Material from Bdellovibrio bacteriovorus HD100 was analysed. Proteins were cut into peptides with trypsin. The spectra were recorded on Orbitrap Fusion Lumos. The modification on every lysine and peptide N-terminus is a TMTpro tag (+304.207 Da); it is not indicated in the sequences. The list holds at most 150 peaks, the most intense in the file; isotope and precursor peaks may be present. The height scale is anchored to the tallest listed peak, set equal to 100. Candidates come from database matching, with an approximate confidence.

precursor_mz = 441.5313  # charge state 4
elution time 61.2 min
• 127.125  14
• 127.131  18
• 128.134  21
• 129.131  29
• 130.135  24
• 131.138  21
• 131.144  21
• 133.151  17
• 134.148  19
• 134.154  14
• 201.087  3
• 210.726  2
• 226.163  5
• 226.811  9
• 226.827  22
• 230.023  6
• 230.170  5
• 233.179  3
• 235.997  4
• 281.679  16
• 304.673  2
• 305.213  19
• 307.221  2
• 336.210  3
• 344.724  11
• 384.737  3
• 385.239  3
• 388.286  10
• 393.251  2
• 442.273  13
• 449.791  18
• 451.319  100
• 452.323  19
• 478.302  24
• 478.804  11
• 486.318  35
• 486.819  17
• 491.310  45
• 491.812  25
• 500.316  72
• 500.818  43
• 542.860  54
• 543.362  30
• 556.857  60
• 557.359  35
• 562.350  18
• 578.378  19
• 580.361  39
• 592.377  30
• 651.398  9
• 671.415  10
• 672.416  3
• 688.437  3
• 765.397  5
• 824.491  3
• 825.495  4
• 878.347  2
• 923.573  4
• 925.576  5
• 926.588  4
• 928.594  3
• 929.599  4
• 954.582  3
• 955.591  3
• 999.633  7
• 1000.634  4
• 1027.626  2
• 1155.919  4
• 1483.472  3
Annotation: 451.319 y1, 500.316 b6^2, 556.857 b7^2, 491.310 b6-H2O^2, 500.818 b6^2 13C, 580.361 y2, 557.359 b7^2 13C, 592.377 b8^2, 129.131 reporter ion, 491.812 b6-H2O^2 13C, 130.135 reporter ion, 131.138 reporter ion, 131.144 reporter ion, 128.134 reporter ion, 305.213 cleaved tag, 134.148 reporter ion, 452.323 y1 13C, 127.131 reporter ion, 449.791 b5^2, 562.350 y2-H2O, 133.151 reporter ion, 281.679 y2-H2O^2, 134.154 reporter ion, 127.125 reporter ion, 344.724 b3^2, 671.415 b3-NH3, 651.398 y3, 999.633 b6, 226.163 y1^2, 1000.634 b6 13C, 201.087 internal AE, 672.416 b3-NH3 13C, 336.210 b3-NH3^2, 384.737 b4-NH3^2, 688.437 b3, 393.251 b4^2
Top hit: LNRPLTLAEK
Match confidence: confident, 99%
Also possible: nothing close
Modifications: only the fixed ones
Formula: C67[13C]14H141N17[15N]4O21
Calculated monoisotopic mass: 1762.0962 Da
Explained intensity: 71%
Backbone bonds with an ion: 7 of 9
From protein: Aconitate hydratase A (leuC, Q6MJJ3)
Precursor neutral mass: 1762.096 Da